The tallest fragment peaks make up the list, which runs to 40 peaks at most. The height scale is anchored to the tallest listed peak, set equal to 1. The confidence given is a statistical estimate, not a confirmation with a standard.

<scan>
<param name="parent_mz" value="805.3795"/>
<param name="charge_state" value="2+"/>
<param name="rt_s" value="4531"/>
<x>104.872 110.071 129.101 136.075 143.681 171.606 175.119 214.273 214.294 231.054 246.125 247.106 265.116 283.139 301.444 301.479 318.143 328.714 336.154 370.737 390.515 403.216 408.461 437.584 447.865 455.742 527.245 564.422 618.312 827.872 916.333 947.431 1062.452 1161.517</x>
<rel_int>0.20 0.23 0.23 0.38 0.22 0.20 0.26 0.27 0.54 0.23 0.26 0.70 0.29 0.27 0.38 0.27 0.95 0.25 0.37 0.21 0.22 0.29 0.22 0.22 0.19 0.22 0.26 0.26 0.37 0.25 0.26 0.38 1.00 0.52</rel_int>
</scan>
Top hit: YTALVDAEEQEDVK
Posterior probability: 0.90
Modified residues: none | Chemical formula: C69H108N16O28 | Monoisotopic mass: 1608.7519 Da | Mass error: -4.6 ppm | Bonds covered: 6 of 13 | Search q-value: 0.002 | Observed mass: 1608.744 Da
Matched peaks: y1-H2O = 129.101, immonium Y = 136.075, b2-H2O = 247.106, b2 = 265.116, b3-H2O = 318.143, b3 = 336.154, y5 = 618.312, y8 = 947.431, y9 = 1062.452, y10 = 1161.517

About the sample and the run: The sample comes from Sus scrofa domesticus. Proteolysis was carried out with trypsin. The peptide ions were fragmented by HCD; the mass spectrometer was Q Exactive HF.